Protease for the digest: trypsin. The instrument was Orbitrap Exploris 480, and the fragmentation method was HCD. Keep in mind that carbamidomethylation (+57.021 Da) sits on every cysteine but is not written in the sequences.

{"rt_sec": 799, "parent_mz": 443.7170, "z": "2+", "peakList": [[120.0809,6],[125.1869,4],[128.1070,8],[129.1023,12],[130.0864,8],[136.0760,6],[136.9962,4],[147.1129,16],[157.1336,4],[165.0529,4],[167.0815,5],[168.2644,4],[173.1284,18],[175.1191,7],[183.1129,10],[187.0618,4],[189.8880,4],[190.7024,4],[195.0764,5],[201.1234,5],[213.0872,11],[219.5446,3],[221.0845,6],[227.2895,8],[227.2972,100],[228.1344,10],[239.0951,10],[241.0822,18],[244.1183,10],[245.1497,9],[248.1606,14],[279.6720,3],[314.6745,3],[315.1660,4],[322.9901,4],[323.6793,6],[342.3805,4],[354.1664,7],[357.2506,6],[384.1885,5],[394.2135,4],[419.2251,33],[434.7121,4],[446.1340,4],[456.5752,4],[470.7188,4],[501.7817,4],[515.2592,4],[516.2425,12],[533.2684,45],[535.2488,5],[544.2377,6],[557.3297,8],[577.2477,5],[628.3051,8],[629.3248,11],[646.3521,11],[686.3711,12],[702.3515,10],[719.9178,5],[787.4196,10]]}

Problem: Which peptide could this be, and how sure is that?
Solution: {"[Gln->pyro-Glu]-QELNGNTK": 0.99}

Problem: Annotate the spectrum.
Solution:
m/z 147.1129: y1 +K
m/z 248.1606: y2 +T
m/z 419.2251: y4 +GN
m/z 533.2684: y5 +N
m/z 646.3521: y6 +L
m/z 323.6793: y6^2
m/z 241.0822: b2 +[Gln->pyro-Glu]-QE
m/z 354.1664: b3 +L
m/z 129.1023: y1-H2O
m/z 130.0864: y1-NH3
m/z 515.2592: y5-H2O
m/z 516.2425: y5-NH3
m/z 629.3248: y6-NH3
m/z 314.6745: y6-H2O^2
m/z 315.1660: y6-NH3^2
m/z 213.0872: a2
m/z 434.7121: precursor-H2O^2

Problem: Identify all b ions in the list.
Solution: b2 and b3.